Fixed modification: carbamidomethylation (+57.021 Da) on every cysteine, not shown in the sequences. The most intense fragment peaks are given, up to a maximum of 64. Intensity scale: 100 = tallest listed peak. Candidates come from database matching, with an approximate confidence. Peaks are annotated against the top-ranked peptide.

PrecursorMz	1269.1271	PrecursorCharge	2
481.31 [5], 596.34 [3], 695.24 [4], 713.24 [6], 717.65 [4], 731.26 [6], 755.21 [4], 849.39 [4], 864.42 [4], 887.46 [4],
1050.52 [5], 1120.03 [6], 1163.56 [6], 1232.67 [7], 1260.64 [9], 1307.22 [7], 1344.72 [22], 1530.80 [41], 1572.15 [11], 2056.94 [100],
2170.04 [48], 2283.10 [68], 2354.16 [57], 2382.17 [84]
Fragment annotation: 481.31 y4, 596.34 y5, 887.46 y15(2+), 1344.72 y12, 1530.80 y13, 2056.94 b17, 2170.04 b18, 2283.10 b19, 2382.17 b20
Candidates:
1. LVSWYDNEWGYSSRVVDLIVH 0.90
Modified residues: none
Chemical formula: C118H169N29O34
Error: +0.4 ppm
Intensity explained: 73%
Cleavages seen: 8 of 20
Observed mass: 2536.240 Da
Termini: one end was not made by the enzyme
Order not shown by the fragments: L1-D6, N7-E8, G10-V16

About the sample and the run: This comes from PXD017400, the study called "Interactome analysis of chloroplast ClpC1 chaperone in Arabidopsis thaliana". The sample under study is from Arabidopsis thaliana. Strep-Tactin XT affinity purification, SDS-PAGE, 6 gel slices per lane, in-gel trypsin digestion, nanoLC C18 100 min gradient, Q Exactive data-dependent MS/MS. The sample: material: rosette leaf, StrepTactin affinity eluate. Protease: trypsin. The peptides were measured on Q Exactive.